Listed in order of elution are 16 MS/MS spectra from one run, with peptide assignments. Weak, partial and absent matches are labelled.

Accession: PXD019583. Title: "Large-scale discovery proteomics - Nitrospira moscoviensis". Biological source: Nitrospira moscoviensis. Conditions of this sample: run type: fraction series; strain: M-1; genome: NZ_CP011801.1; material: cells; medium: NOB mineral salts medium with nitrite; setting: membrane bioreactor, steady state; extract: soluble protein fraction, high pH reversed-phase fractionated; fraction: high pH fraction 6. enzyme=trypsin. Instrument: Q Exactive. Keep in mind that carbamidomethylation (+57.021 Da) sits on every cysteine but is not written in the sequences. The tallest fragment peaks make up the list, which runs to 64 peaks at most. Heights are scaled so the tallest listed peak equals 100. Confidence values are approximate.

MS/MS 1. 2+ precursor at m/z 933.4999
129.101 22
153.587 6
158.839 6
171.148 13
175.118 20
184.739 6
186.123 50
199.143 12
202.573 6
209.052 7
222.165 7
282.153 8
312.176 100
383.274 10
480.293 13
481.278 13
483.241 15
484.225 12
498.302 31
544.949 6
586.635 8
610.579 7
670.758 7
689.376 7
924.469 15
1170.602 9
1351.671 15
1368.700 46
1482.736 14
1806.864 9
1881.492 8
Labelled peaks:
a2: 171.148
y1: 175.118
GK internal: 186.123
b2: 199.143
y2: 312.176
b5-18: 480.293
b5-17: 481.278
y4: 484.225
b5: 498.302
y9: 924.469
y11: 1170.602
y13-17: 1351.671
y13: 1368.700
y14: 1482.736
Peptide matches: {"VVGKNPTFVAAALNGN(+0.98)HR": "weak, 55%", "VVGKNPTFVAAALN(+0.98)GNHR": "very weak, 30%"}
Observed mass: 1864.985 Da

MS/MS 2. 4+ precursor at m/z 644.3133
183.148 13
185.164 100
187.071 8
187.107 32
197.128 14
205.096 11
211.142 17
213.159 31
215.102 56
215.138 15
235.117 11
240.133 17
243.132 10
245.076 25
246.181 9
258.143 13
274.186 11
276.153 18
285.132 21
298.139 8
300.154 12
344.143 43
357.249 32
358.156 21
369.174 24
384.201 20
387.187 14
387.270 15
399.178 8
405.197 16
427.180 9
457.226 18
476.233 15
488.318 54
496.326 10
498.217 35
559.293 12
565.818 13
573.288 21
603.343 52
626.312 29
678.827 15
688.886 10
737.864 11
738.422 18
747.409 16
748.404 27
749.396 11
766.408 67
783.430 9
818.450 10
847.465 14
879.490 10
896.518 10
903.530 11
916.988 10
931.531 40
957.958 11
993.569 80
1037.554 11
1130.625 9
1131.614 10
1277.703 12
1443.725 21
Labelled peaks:
a2: 185.164
b2: 213.159
y2: 274.186
GEI internal: 300.154
DSAI internal: 387.187
y3: 387.270
y4: 488.318
y5: 603.343
y6-18: 748.404
y6: 766.408
y7: 879.490
y17^2: 957.958
y9: 1037.554
y13: 1443.725
Peptide matches: {"IVGEIM(+15.99)GNYHPHGDSAIYDTLVR picked at isotope +1": "strong, 90%"}
Formula: C113H173N31O36S
Theoretical neutral mass: 2572.2380 Da
Matched intensity: 32%
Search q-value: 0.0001
Observed mass: 2573.224 Da (M+1 peak)

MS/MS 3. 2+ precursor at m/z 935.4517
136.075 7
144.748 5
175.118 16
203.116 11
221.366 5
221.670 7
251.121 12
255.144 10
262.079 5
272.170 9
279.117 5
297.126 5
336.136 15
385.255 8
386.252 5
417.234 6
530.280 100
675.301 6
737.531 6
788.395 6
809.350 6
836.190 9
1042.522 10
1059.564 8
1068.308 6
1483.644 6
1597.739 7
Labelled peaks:
imm. Y: 136.075
y1: 175.118
a2: 251.121
y2-17: 255.144
y2: 272.170
b2: 279.117
b3: 336.136
y3: 385.255
y8^2: 530.280
PERYEL internal: 788.395
b8: 809.350
y8-17: 1042.522
y8: 1059.564
b13: 1483.644
Peptide matches: {"FMGLSSADPERYELPR picked at isotope +2": "strong, 90%"}
Formula: C82H126N22O26S
Theoretical neutral mass: 1866.8934 Da
Matched intensity: 73%
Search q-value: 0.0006
Observed mass: 1868.889 Da (M+2 peak)

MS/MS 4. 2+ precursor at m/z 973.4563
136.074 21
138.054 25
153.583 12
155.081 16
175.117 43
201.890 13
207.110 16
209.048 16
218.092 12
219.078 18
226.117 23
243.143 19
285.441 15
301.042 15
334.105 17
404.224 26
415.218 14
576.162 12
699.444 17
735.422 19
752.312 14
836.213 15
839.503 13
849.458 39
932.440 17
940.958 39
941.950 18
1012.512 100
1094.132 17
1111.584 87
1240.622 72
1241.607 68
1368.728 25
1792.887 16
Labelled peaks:
imm. Y: 136.074
b2-64: 155.081
y1: 175.117
b2: 219.078
NK internal: 243.143
b3: 334.105
y4: 404.224
y7: 735.422
y8: 849.458
prec-64^2: 940.958
y9: 1012.512
y10: 1111.584
y11: 1240.622
y12: 1368.728
Peptide matches: {"AM(+15.99)DENKEVYNFLASAAR picked at isotope +1": "very strong, 98%"}
Formula: C83H129N23O29S
Theoretical neutral mass: 1943.9047 Da
Matched intensity: 60%
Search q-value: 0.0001
Observed mass: 1944.898 Da (M+1 peak)

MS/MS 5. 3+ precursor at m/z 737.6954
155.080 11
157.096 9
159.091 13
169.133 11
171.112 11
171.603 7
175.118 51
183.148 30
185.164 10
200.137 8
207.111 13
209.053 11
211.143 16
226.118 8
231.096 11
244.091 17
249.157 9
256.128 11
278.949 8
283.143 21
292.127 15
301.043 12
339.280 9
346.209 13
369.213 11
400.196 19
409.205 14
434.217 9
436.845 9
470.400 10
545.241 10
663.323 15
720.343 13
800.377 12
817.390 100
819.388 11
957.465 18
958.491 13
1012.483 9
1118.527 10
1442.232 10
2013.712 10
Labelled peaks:
PG internal: 155.080
y1: 175.118
PI-28 internal: 183.148
PI internal: 211.143
TE internal: 231.096
b3-18: 244.091
PGT internal: 256.128
SPIA internal: 369.213
y8-18^2: 400.196
y8^2: 409.205
y3: 434.217
y5-17: 545.241
y6: 663.323
y7: 720.343
y8-17: 800.377
y8: 817.390
y11: 1118.527
Peptide matches: {"SSSFSLSVSPIATEPGTGAMQR picked at isotope +1": "strong, 90%"}
Formula: C93H152N26O34S
Theoretical neutral mass: 2209.0685 Da
Matched intensity: 57%
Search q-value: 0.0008
Observed mass: 2210.064 Da (M+1 peak)

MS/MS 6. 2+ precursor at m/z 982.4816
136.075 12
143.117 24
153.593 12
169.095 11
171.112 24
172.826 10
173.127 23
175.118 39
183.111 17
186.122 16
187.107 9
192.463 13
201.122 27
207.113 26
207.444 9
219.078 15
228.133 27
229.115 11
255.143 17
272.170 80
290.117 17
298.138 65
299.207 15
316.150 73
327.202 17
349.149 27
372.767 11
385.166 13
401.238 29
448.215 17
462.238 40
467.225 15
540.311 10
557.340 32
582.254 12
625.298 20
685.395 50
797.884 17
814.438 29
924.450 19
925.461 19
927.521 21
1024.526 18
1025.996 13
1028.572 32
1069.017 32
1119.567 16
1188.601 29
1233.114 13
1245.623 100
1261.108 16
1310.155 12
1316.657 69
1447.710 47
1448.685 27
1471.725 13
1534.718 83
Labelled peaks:
a2: 173.127
y1: 175.118
b2-18: 183.111
b2: 201.122
SM internal: 219.078
y2-17: 255.143
y2: 272.170
SMA internal: 290.117
b3-18: 298.138
b3: 316.150
y5-17: 540.311
y5: 557.340
y7: 685.395
y8: 814.438
y9: 927.521
y10: 1028.572
y11: 1188.601
y12: 1245.623
y13: 1316.657
y14: 1447.710
y15: 1534.718
Peptide matches: {"VTDISMAGCTLEGATALPR picked at isotope +1": "very strong, 99%"}
Formula: C81H139N23O29S2
Theoretical neutral mass: 1961.9550 Da
Matched intensity: 58%
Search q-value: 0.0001
Observed mass: 1962.949 Da (M+1 peak)

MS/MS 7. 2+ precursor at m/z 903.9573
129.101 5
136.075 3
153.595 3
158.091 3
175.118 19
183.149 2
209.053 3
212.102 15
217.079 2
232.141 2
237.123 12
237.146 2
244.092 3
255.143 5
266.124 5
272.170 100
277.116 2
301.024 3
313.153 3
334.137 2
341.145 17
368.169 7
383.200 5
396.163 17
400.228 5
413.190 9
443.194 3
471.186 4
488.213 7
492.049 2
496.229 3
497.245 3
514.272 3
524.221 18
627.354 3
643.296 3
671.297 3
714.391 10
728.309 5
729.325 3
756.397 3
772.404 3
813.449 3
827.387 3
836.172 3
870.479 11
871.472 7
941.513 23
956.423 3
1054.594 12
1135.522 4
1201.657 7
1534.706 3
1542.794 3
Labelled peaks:
imm. Y: 136.075
y1-17: 158.091
y1: 175.118
a2: 237.123
PNE internal: 341.145
y3-17: 383.200
y3: 400.228
PNEF internal: 488.213
y4-17: 497.245
y4: 514.272
y5: 627.354
y6: 714.391
y7: 813.449
y8: 870.479
y9: 941.513
y10: 1054.594
y11: 1201.657
Peptide matches: {"TYPNEFLAGVSINPQR picked at isotope +1": "moderate, 80%", "TYPN(+0.98)EFLAGVSINPQR": "very weak, 20%"}
Observed mass: 1805.900 Da (M+1 peak)

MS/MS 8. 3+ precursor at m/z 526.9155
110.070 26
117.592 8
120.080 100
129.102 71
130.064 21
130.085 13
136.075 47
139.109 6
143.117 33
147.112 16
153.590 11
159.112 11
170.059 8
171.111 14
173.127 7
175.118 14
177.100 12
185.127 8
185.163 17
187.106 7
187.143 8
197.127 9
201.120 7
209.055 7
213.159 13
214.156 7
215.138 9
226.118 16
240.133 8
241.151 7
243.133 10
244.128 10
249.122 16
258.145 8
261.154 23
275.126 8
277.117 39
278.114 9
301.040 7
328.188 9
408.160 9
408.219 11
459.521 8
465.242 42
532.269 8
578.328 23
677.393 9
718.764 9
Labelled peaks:
imm. F: 120.080
y1-18: 129.102
y1-17: 130.085
imm. Y: 136.075
LG-28 internal: 143.117
y1: 147.112
LG internal: 171.111
TV-28 internal: 173.127
VL-28 internal: 185.163
TV internal: 201.120
VL internal: 213.159
y2-17: 244.128
a2: 249.122
y2: 261.154
b2: 277.117
YN internal: 278.114
b3: 408.160
y3: 408.219
y4: 465.242
y5: 578.328
y6: 677.393
Peptide matches: {"FEMYNDTVLGFNK picked at isotope +1": "very strong, 99%"}
Formula: C72H104N16O22S
Theoretical neutral mass: 1576.7232 Da
Matched intensity: 66%
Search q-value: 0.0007
Observed mass: 1577.725 Da (M+1 peak)

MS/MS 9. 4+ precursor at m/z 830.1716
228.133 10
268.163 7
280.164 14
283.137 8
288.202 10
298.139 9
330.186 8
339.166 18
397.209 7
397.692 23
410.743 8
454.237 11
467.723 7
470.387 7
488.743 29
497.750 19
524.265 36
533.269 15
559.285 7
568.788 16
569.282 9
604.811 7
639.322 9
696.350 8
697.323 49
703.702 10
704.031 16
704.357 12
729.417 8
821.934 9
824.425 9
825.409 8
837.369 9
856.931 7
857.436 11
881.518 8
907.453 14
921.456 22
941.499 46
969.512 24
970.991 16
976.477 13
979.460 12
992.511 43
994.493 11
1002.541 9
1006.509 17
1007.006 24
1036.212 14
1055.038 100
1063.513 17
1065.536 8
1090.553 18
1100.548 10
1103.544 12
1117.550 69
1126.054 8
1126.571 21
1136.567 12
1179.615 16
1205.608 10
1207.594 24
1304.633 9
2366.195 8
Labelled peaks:
VQ internal: 228.133
PAV internal: 268.163
PAE internal: 298.139
y5^2: 330.186
PAVE internal: 397.209
b8^2: 397.692
b9^2: 454.237
b10-18^2: 488.743
b10^2: 497.750
b11-18^2: 524.265
b11^2: 533.269
y9^2: 559.285
b12^2: 568.788
b7: 697.323
y18^3: 703.702
y18^3 isotope: 704.031
prec-17^4: 825.409
y14^2: 856.931
y14^2 isotope: 857.436
b9: 907.453
y15^2: 921.456
y16^2: 970.991
b10-18: 976.477
b10: 994.493
y17^2: 1006.509
y17^2 isotope: 1007.006
y18^2: 1055.038
b11: 1065.536
y19^2: 1090.553
y9-17: 1100.548
y9: 1117.550
b12: 1136.567
a13: 1179.615
b24-17^2: 1205.608
b13: 1207.594
Peptide matches: {"DAGRPAEPLSAAAPAVEVQRPDPMMVHLSFR picked at isotope +2": "strong, 90%"}
Formula: C144H231N43O43S2
Theoretical neutral mass: 3314.6652 Da
Matched intensity: 64%
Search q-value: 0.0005
Observed mass: 3316.657 Da (M+2 peak)

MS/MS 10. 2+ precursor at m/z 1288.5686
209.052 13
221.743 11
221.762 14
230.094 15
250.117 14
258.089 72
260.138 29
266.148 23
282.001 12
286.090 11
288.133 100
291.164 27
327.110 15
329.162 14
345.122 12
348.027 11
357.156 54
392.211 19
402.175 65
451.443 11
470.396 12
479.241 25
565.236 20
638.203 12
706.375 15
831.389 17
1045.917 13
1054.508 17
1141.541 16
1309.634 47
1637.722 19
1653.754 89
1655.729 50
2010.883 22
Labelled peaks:
PC-28 internal: 230.094
PC internal: 258.089
a2: 260.138
b2: 288.133
y3: 291.164
PSC-18 internal: 327.110
PSC internal: 345.122
PCV internal: 357.156
y4: 392.211
b3: 402.175
y5: 479.241
b4: 565.236
y7: 706.375
y10: 1054.508
y11: 1141.541
y13: 1309.634
y16: 1653.754
Peptide matches: {"TWNYPCVPSCPASSNFNLSTSGK picked at isotope +2": "very strong, 99%"}
Formula: C111H164N30O37S2
Theoretical neutral mass: 2573.1315 Da
Matched intensity: 69%
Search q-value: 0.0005
Observed mass: 2575.123 Da (M+2 peak)

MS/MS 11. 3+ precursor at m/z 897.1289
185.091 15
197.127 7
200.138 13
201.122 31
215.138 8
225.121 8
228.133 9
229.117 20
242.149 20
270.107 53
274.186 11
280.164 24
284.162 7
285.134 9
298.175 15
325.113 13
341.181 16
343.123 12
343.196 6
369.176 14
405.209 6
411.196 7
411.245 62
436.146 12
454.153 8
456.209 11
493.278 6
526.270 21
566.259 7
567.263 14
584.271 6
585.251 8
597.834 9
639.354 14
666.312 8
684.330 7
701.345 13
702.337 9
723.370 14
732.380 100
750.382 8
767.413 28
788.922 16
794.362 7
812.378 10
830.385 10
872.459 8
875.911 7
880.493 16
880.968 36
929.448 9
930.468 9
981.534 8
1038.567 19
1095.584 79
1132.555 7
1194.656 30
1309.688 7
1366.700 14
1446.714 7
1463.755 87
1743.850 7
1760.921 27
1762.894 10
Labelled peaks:
PS internal: 185.091
VP internal: 197.127
QV-28 internal: 200.138
a2: 201.122
TI internal: 215.138
QV internal: 228.133
b2: 229.117
IQ internal: 242.149
PGD internal: 270.107
y2: 274.186
PSL-18 internal: 280.164
PSL internal: 298.175
TIQ internal: 343.196
PGDV internal: 369.176
y3: 411.245
y4: 526.270
y11^2: 597.834
y5: 639.354
y14-18^2: 723.370
y14^2: 732.380
y6-17: 750.382
y6: 767.413
y15^2: 788.922
b8-18: 812.378
b8: 830.385
y17-17^2: 872.459
y7: 880.493
y17^2: 880.968
b9: 929.448
y8: 981.534
y9: 1038.567
y10: 1095.584
y11: 1194.656
y12: 1309.688
y13: 1366.700
y14-17: 1446.714
y14: 1463.755
y17: 1760.921
Peptide matches: {"VEN(+0.98)GSTIQVPSLPGDVGGTIQLDHVR": "moderate, 80%", "VENGSTIQ(+0.98)VPSLPGDVGGTIQLDHVR": "very weak, 10%"}
Observed mass: 2688.365 Da

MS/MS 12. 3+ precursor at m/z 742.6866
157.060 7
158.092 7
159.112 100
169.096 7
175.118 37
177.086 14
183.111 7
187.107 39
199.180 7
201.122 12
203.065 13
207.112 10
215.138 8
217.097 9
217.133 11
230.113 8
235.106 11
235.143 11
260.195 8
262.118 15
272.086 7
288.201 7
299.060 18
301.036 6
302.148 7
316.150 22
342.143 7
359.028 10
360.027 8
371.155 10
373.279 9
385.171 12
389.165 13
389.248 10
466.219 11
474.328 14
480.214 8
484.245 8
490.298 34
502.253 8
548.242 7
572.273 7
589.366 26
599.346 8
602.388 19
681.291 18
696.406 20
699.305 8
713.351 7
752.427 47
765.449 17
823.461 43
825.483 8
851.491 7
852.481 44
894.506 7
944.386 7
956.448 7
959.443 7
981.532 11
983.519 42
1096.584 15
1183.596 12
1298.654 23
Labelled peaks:
y1-17: 158.092
y1: 175.118
SAA internal: 230.113
b2: 262.118
y2: 288.201
PFG internal: 302.148
TDV internal: 316.150
b3-17: 342.143
VSDS internal: 389.165
y3: 389.248
y4: 490.298
y5: 589.366
y6: 752.427
y7: 823.461
y8: 894.506
y9: 981.532
y11: 1183.596
Peptide matches: {"FNPFGYTDVSDSAAYVTTLR picked at isotope +2": "very strong, 98%"}
Formula: C101H146N24O33
Theoretical neutral mass: 2223.0484 Da
Matched intensity: 32%
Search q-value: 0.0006
Observed mass: 2225.038 Da (M+2 peak)

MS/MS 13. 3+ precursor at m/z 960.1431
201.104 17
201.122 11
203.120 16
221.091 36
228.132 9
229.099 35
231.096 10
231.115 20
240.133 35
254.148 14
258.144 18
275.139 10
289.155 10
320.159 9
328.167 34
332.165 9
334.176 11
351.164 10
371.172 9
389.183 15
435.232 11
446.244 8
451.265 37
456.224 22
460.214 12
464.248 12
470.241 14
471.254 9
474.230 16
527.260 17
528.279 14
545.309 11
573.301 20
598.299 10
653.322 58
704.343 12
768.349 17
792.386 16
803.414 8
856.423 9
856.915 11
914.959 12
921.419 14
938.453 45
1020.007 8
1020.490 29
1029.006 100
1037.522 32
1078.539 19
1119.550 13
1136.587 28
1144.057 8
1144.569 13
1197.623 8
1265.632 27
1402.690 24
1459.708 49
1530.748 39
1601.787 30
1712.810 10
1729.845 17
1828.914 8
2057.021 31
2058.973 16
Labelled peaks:
PM-28 internal: 201.104
TV internal: 201.122
VM-28 internal: 203.120
b2: 221.091
VQ internal: 228.132
PM internal: 229.099
VM internal: 231.115
GTV-18 internal: 240.133
GTV internal: 258.144
y4-17^2: 275.139
MVP internal: 328.167
TVM internal: 332.165
b3: 334.176
GTVM internal: 389.183
y3: 451.265
PMVQ internal: 456.224
b5-18: 474.230
PMVQA internal: 527.260
b6-18: 573.301
PMVQAA internal: 598.299
y5: 653.322
b7-18: 704.343
y6: 768.349
y15-18^2: 792.386
b8-18: 803.414
y16-18^2: 856.423
y16-17^2: 856.915
y17^2: 914.959
y8-17: 921.419
y8: 938.453
y19-18^2: 1020.007
y9-17: 1020.490
y19^2: 1029.006
y9: 1037.522
y20^2: 1078.539
y10: 1136.587
y21^2: 1144.057
y21^2 isotope: 1144.569
y11: 1265.632
y12: 1402.690
y13: 1459.708
y14: 1530.748
y15: 1601.787
y16-17: 1712.810
y16: 1729.845
y17: 1828.914
y19: 2057.021
Peptide matches: {"GYIGTVMVPMVQAAGHEVVGLDSDLYR picked at isotope +1": "very strong, 99%"}
Formula: C127H201N33O39S2
Theoretical neutral mass: 2876.4201 Da
Matched intensity: 85%
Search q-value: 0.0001
Observed mass: 2877.407 Da (M+1 peak)

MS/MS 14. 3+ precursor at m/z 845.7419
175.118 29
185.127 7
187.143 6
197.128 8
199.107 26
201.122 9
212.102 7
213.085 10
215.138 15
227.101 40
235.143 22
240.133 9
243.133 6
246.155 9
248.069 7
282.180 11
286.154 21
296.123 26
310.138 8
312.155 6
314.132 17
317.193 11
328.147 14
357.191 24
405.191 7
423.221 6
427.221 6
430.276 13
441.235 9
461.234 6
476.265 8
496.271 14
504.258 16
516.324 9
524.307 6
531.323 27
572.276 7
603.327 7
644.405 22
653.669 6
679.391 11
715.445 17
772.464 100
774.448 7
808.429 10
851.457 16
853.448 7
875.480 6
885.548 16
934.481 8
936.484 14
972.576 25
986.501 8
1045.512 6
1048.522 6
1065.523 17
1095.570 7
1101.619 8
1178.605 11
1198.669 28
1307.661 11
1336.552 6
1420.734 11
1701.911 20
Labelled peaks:
y1: 175.118
AL internal: 185.127
LT-28 internal: 187.143
LT-18 internal: 197.128
EP-28 internal: 199.107
SL internal: 201.122
LT internal: 215.138
EP internal: 227.101
y2: 246.155
b2: 286.154
PES-18 internal: 296.123
PES internal: 314.132
y3: 317.193
b3: 357.191
WAF internal: 405.191
y4: 430.276
a4: 476.265
b4: 504.258
y5: 531.323
b5: 603.327
y6: 644.405
y7: 715.445
y8: 772.464
y9: 885.548
y10: 972.576
y11: 1101.619
y12: 1198.669
b12: 1336.552
Peptide matches: {"VWAFVGDGEMDEPESLGALTLAAR picked at isotope +1": "very strong, 99%"}
Formula: C112H172N28O37S
Theoretical neutral mass: 2533.2159 Da
Matched intensity: 61%
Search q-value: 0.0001
Observed mass: 2534.204 Da (M+1 peak)

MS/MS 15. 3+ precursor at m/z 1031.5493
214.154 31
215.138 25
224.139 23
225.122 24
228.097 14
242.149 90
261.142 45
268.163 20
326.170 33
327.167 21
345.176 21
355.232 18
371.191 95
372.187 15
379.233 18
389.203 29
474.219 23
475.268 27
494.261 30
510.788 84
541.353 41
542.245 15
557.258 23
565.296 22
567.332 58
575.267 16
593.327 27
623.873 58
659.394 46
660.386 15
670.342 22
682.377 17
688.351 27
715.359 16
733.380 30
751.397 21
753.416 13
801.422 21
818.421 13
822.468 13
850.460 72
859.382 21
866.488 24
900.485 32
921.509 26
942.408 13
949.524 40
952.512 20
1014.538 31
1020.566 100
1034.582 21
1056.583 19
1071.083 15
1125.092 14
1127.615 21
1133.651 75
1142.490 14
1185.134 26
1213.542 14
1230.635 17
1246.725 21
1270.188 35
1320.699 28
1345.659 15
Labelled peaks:
y2: 261.142
b3: 268.163
PID internal: 326.170
KTD internal: 345.176
LIQ internal: 355.232
y3-18: 371.191
PAPI internal: 379.233
y3: 389.203
KTDE internal: 474.219
PAPID internal: 494.261
b6: 593.327
b8-18: 733.380
b8: 751.397
a9: 822.468
b9: 850.460
b10: 949.524
b11: 1020.566
b12: 1133.651
b25-17^2: 1230.635
b13: 1246.725
Peptide matches: {"VPAPIDGTVVAILAAEGDNVKTDETLIQLE picked at isotope +1": "moderate, 80%", "PVAPIDGTVVAILAAEGDNVKTDETLIQLE picked at isotope +1": "very weak, 5%"}
Observed mass: 3091.626 Da (M+1 peak)

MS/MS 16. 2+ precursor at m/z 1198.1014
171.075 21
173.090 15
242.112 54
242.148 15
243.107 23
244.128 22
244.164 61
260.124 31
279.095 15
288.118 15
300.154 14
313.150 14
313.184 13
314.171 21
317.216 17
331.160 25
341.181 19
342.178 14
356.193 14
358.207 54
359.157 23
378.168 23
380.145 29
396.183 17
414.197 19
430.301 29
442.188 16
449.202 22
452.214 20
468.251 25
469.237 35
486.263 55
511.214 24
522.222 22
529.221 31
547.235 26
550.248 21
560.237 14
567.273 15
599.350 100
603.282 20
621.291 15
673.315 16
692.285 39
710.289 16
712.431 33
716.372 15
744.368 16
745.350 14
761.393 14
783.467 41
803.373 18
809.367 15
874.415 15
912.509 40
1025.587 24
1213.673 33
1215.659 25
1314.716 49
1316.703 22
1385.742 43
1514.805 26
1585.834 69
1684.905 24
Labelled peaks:
b2-18: 171.075
TA internal: 173.090
b3-18: 242.112
IQ internal: 242.148
QN internal: 243.107
TAA internal: 244.128
y2: 244.164
b3: 260.124
DY internal: 279.095
ATD internal: 288.118
VAE internal: 300.154
b4-18: 313.150
IEA internal: 314.171
b4: 331.160
y3-17: 341.181
IQN internal: 356.193
y3: 358.207
AATD internal: 359.157
TDY internal: 380.145
b5-18: 414.197
DYVA internal: 449.202
y4-18: 468.251
y4-17: 469.237
y4: 486.263
b6-18: 529.221
b6: 547.235
y5: 599.350
b7-18: 692.285
b7: 710.289
y6: 712.431
y7: 783.467
b8: 809.367
y8: 912.509
y9: 1025.587
y11: 1213.673
y12: 1314.716
y13: 1385.742
y14: 1514.805
y15: 1585.834
y16: 1684.905
Peptide matches: {"STAATDYVAEATSTIEAIIQNPK picked at isotope +1": "very strong, 99%"}
Formula: C103H168N26O39
Theoretical neutral mass: 2393.1962 Da
Matched intensity: 74%
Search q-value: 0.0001
Observed mass: 2394.188 Da (M+1 peak)